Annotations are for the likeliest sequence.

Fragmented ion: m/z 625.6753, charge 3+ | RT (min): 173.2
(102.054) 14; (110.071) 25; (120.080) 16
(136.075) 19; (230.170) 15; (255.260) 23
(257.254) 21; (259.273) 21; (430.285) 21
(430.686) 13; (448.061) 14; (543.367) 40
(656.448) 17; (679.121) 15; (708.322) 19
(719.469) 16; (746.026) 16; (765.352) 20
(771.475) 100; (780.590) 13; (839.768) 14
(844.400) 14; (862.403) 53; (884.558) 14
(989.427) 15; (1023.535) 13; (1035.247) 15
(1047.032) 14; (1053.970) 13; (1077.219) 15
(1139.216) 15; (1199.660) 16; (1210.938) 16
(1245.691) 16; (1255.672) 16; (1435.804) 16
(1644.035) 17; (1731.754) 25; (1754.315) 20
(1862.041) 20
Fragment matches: 102.054 -> imm. E; 230.170 -> intact tag; 430.285 -> b2; 543.367 -> b3; 656.448 -> b4; 708.322 -> y6; 765.352 -> y7; 771.475 -> b5; 844.400 -> y8-H2O; 862.403 -> y8; 884.558 -> b6
Peptide: (+229.16)-SILIDLEPGTMDSVR
Confidence in the match: 0.99
PTMs: a TMT 6/10/11-plex tag on the N-terminus | Molecular formula: C78[13C]4H140N19[15N]O27S | Monoisotopic mass: 1874.0022 Da | Precursor error: +1.0 ppm | Intensity explained: 40% | Bonds covered: 8 of 14 | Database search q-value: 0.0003 | Taxon: Mytilus galloprovincialis | Order not fixed by the main ion series: S1-I2, T10-R15

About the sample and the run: organism=Mytilus galloprovincialis. Conditions of this sample: run type: fraction series; material: gills; mixed conditions: control, solvent control (acetone) and TDCPP 10 µg/L at 7 and 28 days; extract: high pH reversed-phase peptide fraction; fraction: fraction 5. For digestion, trypsin was used. The mass spectrometer was LTQ Orbitrap Elite.